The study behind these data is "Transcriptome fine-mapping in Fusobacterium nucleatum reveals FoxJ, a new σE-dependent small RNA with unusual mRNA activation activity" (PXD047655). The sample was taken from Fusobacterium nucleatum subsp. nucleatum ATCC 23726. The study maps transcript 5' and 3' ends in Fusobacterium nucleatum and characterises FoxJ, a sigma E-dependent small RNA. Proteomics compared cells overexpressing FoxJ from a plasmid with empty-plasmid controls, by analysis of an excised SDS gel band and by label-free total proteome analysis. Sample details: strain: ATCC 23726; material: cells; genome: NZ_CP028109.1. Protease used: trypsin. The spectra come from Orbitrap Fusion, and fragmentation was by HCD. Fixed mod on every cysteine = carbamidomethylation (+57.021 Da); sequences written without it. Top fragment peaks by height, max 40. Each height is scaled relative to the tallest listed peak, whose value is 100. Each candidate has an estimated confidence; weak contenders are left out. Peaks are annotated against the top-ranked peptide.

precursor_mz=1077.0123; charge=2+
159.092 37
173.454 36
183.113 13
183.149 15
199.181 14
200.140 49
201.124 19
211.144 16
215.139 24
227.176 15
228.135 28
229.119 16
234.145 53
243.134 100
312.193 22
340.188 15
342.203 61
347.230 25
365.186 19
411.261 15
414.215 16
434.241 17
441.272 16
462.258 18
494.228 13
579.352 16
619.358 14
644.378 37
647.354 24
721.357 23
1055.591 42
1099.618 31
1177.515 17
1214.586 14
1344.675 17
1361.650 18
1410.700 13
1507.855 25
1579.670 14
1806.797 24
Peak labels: y2 234.145, a2 200.140, immonium W 159.092, b2 228.135, y3 347.230, b15 1806.797, b11 1361.650, y4 462.258, b3 414.215, b10 1214.586
Potential peptides:
- NLWTDIRDEAFSNEDLSK (90%)
Precursor error: +1.3 ppm; Share of listed intensity explained: 28%; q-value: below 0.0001; Protein: Uncharacterized protein (HMPREF0397_0737, D5RC02); Residues: 232-249; Measured neutral mass: 2152.010 Da